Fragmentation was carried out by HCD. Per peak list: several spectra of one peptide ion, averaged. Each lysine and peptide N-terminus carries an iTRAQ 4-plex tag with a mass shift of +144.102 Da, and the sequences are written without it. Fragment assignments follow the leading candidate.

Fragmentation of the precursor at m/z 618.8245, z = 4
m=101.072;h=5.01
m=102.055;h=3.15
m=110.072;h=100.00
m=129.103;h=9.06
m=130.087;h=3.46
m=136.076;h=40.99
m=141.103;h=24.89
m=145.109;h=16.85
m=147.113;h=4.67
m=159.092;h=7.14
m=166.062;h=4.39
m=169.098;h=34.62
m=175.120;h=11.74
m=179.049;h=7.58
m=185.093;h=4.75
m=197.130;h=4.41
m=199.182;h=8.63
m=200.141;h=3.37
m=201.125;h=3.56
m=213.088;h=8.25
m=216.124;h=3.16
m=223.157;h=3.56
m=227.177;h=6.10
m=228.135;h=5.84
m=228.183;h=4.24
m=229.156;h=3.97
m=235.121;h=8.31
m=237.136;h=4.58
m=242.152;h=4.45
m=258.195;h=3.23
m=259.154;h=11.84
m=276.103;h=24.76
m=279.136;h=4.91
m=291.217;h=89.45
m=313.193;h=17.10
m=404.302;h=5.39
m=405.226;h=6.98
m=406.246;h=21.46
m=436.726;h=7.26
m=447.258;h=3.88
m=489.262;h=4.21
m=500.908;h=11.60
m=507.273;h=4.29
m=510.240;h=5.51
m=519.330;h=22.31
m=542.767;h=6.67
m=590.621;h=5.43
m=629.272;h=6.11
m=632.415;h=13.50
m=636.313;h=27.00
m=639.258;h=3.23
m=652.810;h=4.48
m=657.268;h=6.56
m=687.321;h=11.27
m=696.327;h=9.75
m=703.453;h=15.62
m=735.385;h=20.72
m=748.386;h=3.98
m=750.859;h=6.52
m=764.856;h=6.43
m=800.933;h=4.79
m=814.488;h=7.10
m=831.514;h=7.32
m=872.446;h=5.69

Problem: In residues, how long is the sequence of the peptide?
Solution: It contains 19 residues.

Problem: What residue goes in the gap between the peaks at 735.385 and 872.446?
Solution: The gap amounts to 137.061; the matching residue is histidine (H) at residue mass 137.059.

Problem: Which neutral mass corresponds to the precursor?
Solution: From (m/z − 1.00728) × 4 we get 2471.269 Da.

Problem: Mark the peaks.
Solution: 291.217 y1, 406.246 y2, 519.330 y3, 632.415 y4, 703.453 y5, 831.514 y6, 800.933 y13++, 259.154 b1, 507.273 b3, 636.313 b4, 735.385 b5, 872.446 b6, 436.726 b6++, 542.767 b8++, 652.810 b10++, 696.327 b11++, 764.856 b12++, 510.240 b12+++, 590.621 b14+++, 814.488 y6-NH3, 489.262 b3-H2O, 687.321 b11-H2O++, 185.093 PD-CO internal, 199.182 LL-CO internal, 213.088 PD internal, 227.177 LL internal, 235.121 HP internal, 237.136 VH internal, 242.152 IQ internal, 313.193 IQA internal, 657.268 PDYGSH internal, 101.072 Imm-Q, 102.055 Imm-E, 110.072 Imm-H, 136.076 Imm-Y, 145.109 whole tag

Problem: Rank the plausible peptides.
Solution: NFTEVHPDYGSHIQALLDK (0.99)

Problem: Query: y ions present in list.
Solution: y1, y2, y3, y4, y5, y6 and y13.